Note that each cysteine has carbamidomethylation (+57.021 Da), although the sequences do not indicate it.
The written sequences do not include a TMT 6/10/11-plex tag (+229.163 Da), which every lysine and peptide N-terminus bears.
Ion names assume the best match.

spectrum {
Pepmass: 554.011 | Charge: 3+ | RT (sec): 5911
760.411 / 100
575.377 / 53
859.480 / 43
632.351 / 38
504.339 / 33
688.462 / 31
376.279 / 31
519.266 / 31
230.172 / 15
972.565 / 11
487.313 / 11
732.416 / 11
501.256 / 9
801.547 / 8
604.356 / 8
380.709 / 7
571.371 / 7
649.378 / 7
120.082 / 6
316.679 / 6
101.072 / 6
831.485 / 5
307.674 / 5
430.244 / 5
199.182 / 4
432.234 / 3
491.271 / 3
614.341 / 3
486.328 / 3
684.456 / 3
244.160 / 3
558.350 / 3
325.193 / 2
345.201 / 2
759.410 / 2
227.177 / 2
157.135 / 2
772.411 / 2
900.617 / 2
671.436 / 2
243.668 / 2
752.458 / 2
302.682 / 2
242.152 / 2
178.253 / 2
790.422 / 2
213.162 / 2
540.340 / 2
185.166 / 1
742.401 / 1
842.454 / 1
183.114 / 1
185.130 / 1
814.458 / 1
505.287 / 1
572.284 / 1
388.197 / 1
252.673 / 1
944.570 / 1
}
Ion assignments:
| m/z | ion |
|---|---|
| 376.279 | y1 +K |
| 504.339 | y2 +Q |
| 252.673 | y2^2 |
| 575.377 | y3 +A |
| 688.462 | y4 +L |
| 801.547 | y5 +L |
| 900.617 | y6 +V |
| 345.201 | b1 +D |
| 432.234 | b2 +S |
| 519.266 | b3 +S |
| 632.351 | b4 +L |
| 760.411 | b5 +Q |
| 859.480 | b6 +V |
| 972.565 | b7 +L |
| 486.328 | y2-18 |
| 487.313 | y2-17 |
| 244.160 | y2-17^2 |
| 558.350 | y3-17 |
| 671.436 | y4-17 |
| 501.256 | b3-18 |
| 614.341 | b4-18 |
| 742.401 | b5-18 |
| 842.454 | b6-17 |
| 491.271 | a3 |
| 604.356 | a4 |
| 732.416 | a5 |
| 831.485 | a6 |
| 944.570 | a7 |
| 157.135 | LA-28 internal |
| 185.130 | LA internal |
| 185.166 | VL-28 internal |
| 199.182 | LL-28 internal |
| 213.162 | VL internal |
| 227.177 | LL internal |
| 242.152 | LQ internal |
| 101.072 | imm Q |
| 230.172 | tag ion |
Ranking:
* DSSLQVLLAQK [99%]
Elemental formula: C68[13C]8H132N16[15N]2O22; Calculated mass: 1658.9973 Da; Explained intensity: 88%; Cleavages seen: 10 of 10; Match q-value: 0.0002; Protein: ParB-like partition protein (Dhaf_4953, B8G0K9); Position in protein: 189-199; Protein's organism: Desulfitobacterium hafniense; Order taken from the database: none

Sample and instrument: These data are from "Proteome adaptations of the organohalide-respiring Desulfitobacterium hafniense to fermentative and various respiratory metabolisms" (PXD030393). Material from Desulfitobacterium hafniense DCB-2 was analysed. Sample conditions: strain: DCB-2; material: cells; extract: OFF-Gel peptide fraction; fraction: 07. Protein cleavage by trypsin. MS/MS on Orbitrap Fusion Lumos, fragmentation by HCD.